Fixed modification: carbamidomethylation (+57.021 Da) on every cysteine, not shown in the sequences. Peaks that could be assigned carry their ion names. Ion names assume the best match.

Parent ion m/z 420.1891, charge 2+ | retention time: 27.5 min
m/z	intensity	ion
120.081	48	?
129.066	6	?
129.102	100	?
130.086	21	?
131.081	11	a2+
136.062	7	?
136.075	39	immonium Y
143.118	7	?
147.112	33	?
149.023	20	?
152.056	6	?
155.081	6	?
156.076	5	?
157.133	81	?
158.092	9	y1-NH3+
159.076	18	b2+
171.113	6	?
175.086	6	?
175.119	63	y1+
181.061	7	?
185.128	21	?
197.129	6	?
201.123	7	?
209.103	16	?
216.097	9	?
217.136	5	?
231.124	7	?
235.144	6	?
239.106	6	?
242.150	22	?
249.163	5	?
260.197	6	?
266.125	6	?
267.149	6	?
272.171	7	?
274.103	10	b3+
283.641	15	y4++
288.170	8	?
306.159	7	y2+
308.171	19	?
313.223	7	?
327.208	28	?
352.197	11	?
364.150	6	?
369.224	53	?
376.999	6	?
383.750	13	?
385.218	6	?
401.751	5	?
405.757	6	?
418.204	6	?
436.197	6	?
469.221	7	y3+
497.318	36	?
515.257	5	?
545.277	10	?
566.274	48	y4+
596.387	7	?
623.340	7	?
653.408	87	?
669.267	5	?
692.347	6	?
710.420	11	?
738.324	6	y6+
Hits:
* TGDPYMR, very high, 99%
Modified residues: none; Bond coverage: 6 of 6
Likely co-fragmented peptide: AIGVKPPR (2+, m/z 419.27): b2+ = 185.128, b3+ = 242.150, y2+ = 272.171, y3+ = 369.224, y4+ = 497.318, y5+ = 596.387, y6+ = 653.408

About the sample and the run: organism=Homo sapiens. The study asks how acute myeloid leukemia cells become resistant to venetoclax and gilteritinib, with RAS pathway stimulation as the suspected cause. Kinome profiling by multiplexed kinase inhibitor bead enrichment compared MOLM-14 cells with wild type or G12C-mutant NRAS, either treatment-naive or venetoclax resistant. Recorded for this sample: strain: MOLM-14; material: cells; genotype: NRAS G12C; extract: multiplexed kinase inhibitor bead enrichment. The protease used was trypsin. Which instrument and fragmentation? Q Exactive HF and HCD.